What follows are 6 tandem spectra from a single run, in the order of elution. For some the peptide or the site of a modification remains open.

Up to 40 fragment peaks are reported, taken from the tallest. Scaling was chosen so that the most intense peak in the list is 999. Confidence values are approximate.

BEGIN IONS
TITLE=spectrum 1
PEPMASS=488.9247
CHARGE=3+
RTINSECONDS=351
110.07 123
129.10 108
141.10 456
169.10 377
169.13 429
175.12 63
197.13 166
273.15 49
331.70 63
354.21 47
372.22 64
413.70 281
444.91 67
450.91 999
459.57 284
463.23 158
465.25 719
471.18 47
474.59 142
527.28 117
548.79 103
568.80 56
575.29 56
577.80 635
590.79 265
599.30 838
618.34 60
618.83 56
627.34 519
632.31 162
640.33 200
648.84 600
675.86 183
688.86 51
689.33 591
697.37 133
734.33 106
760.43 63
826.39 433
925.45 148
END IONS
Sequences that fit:
1) APVTK[Carbamyl]VHGGSGGAQR (likely)
Matched peaks: 175.12 is y1 +R | 575.29 is y6 | 632.31 is y7 +G | 689.33 is y8 +G | 826.39 is y9 +H | 413.70 is y9^2 | 925.45 is y10 +V | 463.23 is y10^2 | 548.79 is y11^2 +K[Carbamyl] | 599.30 is y12^2 +T | 648.84 is y13^2 +V | 697.37 is y14^2 +P | 465.25 is y14^3 | 169.10 is b2 +AP | 590.79 is y12-NH3^2 | 640.33 is y13-NH3^2 | 688.86 is y14-NH3^2 | 141.10 is a2 | 169.13 is internal PV-CO | 197.13 is internal PV | 273.15 is internal TK[Carbamyl] | 354.21 is internal VTK[Carbamyl]-H2O | 372.22 is internal VTK[Carbamyl] | 110.07 is H immonium

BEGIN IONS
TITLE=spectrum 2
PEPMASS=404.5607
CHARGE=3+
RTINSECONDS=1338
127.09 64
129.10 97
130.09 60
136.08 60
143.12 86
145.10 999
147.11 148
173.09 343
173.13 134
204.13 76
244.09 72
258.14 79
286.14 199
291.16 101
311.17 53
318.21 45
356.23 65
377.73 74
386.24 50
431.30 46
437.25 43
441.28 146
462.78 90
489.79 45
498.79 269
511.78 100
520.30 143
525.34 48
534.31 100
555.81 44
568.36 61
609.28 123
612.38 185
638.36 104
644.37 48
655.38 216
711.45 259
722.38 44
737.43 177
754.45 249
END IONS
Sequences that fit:
1) TADGIVSHLK[Carbamyl]K (very likely)
Molecular formula: C52H90N16O17
Monoisotopic mass: 1210.6670 Da
Error: -5.5 ppm
Matched peaks: 147.11 is y1 +K | 318.21 is y2 +K[Carbamyl] | 431.30 is y3 +L | 568.36 is y4 +H | 655.38 is y5 +S | 754.45 is y6 +V | 377.73 is y6^2 | 462.78 is y8^2 +GI | 520.30 is y9^2 +D | 555.81 is y10^2 +A | 173.09 is b2 +TA | 129.10 is y1-H2O | 130.09 is y1-NH3 | 638.36 is y5-NH3 | 737.43 is y6-NH3 | 511.78 is y9-NH3^2 | 145.10 is a2 | 244.09 is internal ADG | 286.14 is internal DGI | 437.25 is internal IVSH

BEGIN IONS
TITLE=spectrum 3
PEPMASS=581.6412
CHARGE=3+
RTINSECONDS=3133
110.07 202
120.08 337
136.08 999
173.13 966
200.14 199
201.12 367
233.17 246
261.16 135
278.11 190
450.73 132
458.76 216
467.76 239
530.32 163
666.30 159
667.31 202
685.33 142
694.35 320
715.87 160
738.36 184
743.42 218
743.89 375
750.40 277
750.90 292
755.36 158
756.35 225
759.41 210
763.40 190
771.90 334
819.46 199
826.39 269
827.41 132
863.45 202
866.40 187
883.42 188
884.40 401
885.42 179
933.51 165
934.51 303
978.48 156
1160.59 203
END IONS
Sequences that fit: unknown

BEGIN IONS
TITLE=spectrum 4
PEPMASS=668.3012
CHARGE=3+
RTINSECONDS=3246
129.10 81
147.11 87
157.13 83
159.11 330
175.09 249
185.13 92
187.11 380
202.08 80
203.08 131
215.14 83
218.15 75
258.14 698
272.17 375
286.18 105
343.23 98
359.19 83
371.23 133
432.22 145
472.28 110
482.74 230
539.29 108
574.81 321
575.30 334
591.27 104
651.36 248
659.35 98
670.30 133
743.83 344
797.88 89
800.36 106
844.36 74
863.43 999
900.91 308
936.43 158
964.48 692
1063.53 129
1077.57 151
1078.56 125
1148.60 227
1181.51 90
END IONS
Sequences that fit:
1) MASNIFGTPEENQASWAK + a sodium ion in place of a proton (+21.982 Da) (site open) (toss-up)
Matched peaks: 147.11 is y1 +K | 218.15 is y2 +A | 1181.51 is y10 | 591.27 is y10^2 | 670.30 is y12^2 +GT | 743.83 is y13^2 +F | 900.91 is y16^2 +SNI | 936.43 is y17^2 +A | 203.08 is b2 +MA | 129.10 is y1-H2O | 175.09 is a2

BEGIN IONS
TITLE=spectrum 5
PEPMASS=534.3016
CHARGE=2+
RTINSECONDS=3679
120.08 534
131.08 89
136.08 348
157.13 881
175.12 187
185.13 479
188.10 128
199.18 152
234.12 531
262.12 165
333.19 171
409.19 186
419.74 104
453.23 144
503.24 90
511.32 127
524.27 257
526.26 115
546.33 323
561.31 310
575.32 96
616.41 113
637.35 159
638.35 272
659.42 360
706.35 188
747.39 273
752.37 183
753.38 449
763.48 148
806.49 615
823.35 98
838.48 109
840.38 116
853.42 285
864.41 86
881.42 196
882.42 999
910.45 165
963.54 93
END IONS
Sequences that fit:
1) NFFLSK[Carbamyl]IR (very likely)
Molecular formula: C50H78N14O12
Monoisotopic mass: 1066.5924 Da
Error: -3.5 ppm
Matched peaks: 175.12 is y1 +R | 546.33 is y4 +SK[Carbamyl]I | 659.42 is y5 +L | 806.49 is y6 +F | 262.12 is b2 +NF | 409.19 is b3 +F | 234.12 is a2 | 120.08 is F immonium

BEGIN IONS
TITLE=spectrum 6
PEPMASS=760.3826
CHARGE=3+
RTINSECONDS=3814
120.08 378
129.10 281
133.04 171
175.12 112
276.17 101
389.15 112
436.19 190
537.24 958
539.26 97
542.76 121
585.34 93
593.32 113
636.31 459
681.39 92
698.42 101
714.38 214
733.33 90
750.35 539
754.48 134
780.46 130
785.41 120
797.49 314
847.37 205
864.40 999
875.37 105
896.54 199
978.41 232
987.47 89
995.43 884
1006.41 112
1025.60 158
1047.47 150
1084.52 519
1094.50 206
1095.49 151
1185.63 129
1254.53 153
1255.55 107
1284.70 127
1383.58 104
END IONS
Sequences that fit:
1) LKDGK[Carbamyl]LVVEC[Carbamidomethyl]VMNNVTC[Carbamidomethyl]TR (toss-up)
2) LK[Carbamyl]DGKLVVEC[Carbamidomethyl]VMNNVTC[Carbamidomethyl]TR (long shot)
Matched peaks, taking the likeliest candidate: 175.12 is y1 +R | 276.17 is y2 +T | 436.19 is y3 +C[Carbamidomethyl] | 537.24 is y4 +T | 636.31 is y5 +V | 750.35 is y6 +N | 864.40 is y7 +N | 995.43 is y8 +M | 1094.50 is y9 +V | 1254.53 is y10 +C[Carbamidomethyl] | 1383.58 is y11 +E | 585.34 is b5 | 698.42 is b6 +L | 797.49 is b7 +V | 896.54 is b8 +V | 1025.60 is b9 +E | 1185.63 is b10 +C[Carbamidomethyl] | 593.32 is b10^2 | 1284.70 is b11 +V | 733.33 is y6-NH3 | 847.37 is y7-NH3 | 978.41 is y8-NH3 | 681.39 is b6-NH3 | 780.46 is b7-NH3 | 389.15 is internal VEC[Carbamidomethyl] | 133.04 is C(cam) immonium

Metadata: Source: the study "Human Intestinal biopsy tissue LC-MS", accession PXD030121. The sample material stems from Homo sapiens. Recorded for this sample: material: colon biopsy tissue; clinical group: severe ulcerative colitis; treatment: none (no infliximab history). Digestion: trypsin. Spectra were acquired by HCD fragmentation; the instrument was Orbitrap Exploris 480.